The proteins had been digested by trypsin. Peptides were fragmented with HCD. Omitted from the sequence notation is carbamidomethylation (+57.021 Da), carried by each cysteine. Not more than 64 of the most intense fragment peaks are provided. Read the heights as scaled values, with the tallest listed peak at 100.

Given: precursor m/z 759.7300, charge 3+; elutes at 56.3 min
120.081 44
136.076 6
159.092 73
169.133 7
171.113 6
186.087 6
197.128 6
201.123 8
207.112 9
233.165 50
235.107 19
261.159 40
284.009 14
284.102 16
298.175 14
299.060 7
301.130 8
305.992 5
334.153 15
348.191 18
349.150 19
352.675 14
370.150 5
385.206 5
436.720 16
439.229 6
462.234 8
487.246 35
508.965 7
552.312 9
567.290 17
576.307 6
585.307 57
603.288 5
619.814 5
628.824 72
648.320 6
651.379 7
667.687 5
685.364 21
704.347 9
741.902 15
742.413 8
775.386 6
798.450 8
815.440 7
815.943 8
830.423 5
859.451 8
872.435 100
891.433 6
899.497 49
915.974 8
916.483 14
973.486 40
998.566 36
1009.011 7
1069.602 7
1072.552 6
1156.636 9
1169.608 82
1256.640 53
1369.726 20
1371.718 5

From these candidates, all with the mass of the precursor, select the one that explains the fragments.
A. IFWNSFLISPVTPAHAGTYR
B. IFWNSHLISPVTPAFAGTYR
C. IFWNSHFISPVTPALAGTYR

Candidate A: IFWNSFLISPVTPAHAGTYR. The counts of b and y ions that match are 22 for A, 7 for B and 7 for C.

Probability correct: 0.99
Ions assigned: 439.229 y3 | 567.290 y5 | 704.347 y6 | 352.675 y6^2 | 775.386 y7 | 872.435 y8 | 436.720 y8^2 | 973.486 y9 | 487.246 y9^2 | 1072.552 y10 | 1169.608 y11 | 585.307 y11^2 | 1256.640 y12 | 628.824 y12^2 | 1369.726 y13 | 685.364 y13^2 | 741.902 y14^2 | 815.440 y15^2 | 915.974 y17^2 | 1009.011 y18^2 | 261.159 b2 | 648.320 b5 | 576.307 y11-H2O^2 | 619.814 y12-H2O^2 | 891.433 b7-NH3 | 233.165 a2 | 169.133 int PV-CO | 197.128 int PV | 201.123 int IS | 298.175 int ISP | 301.130 int WN | 334.153 int FW | 348.191 int SFL | 349.150 int NSF | 385.206 int SPVT | 462.234 int NSFL | 120.081 immonium F | 136.076 immonium Y | 159.092 immonium W | 815.943 y15^2 isotope | 916.483 y17^2 isotope
Probably co-isolated: FSESAVTFVLTYR (2+, m/z 760.39): 235.107 b2 | 552.312 y4 | 651.379 y5 | 798.450 y6 | 899.497 y7 | 998.566 y8 | 1069.602 y9 | 1156.636 y10